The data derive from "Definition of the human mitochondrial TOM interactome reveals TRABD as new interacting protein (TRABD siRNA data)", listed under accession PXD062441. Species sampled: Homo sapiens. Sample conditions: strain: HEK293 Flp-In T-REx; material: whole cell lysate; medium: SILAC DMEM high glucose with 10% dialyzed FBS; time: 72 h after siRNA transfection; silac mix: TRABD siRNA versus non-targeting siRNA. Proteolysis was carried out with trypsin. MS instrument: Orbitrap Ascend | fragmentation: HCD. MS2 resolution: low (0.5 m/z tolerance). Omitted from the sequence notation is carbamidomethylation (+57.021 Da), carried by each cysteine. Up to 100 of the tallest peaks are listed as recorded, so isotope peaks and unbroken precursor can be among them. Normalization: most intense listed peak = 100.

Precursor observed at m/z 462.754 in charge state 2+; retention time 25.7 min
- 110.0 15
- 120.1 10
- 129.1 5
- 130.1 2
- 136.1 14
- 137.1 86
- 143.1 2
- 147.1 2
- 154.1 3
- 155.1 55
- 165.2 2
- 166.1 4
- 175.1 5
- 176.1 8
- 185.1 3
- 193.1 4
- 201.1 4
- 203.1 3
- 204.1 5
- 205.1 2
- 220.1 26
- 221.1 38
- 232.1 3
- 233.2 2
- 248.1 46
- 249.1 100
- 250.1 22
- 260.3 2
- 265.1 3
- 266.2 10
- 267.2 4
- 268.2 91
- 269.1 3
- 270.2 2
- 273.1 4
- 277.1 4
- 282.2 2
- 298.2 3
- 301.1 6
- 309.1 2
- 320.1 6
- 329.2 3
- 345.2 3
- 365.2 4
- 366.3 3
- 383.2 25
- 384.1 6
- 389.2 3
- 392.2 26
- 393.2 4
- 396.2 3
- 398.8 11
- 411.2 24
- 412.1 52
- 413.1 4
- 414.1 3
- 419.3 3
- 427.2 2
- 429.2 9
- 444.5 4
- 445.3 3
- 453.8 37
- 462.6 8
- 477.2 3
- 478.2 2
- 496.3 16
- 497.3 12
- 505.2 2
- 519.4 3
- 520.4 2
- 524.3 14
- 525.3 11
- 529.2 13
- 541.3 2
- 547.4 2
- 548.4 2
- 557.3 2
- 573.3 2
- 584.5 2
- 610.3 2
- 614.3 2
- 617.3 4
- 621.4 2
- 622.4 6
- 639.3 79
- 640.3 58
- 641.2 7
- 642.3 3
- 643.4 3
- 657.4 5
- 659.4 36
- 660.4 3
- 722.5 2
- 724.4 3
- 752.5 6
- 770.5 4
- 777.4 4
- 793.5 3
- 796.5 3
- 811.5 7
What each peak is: 155.1: y(1), 268.2: y(2), 383.2: y(3), 496.3: y(4), 659.4: y(5), 796.5: y(6), 398.8: y(6)²⁺, 266.2: b(2), 429.2: b(3), 657.4: b(5), 137.1: y(1)-H2O, 365.2: y(3)-H2O, 248.1: b(2)-H2O, 411.2: b(3)-H2O, 412.1: b(3)-NH3, 524.3: b(4)-H2O, 639.3: b(5)-H2O, 249.1: b(2)-NH3 or y(4)²⁺, 453.8: precursor-H2O²⁺, 110.0: immonium H, 136.1: immonium Y, 384.1: y(3) iso1, 413.1: b(3)-NH3 iso1, 660.4: y(5) iso1
Interpretation: QHYIDLK(+8.01)
Match probability: 99%
Other candidates: none found
Mods: a heavy SILAC label on K7
Theoretical neutral mass: 923.4956 Da
Bonds covered: 6 of 6
Observed mass: 923.493 Da
Order not fixed by the main ion series: none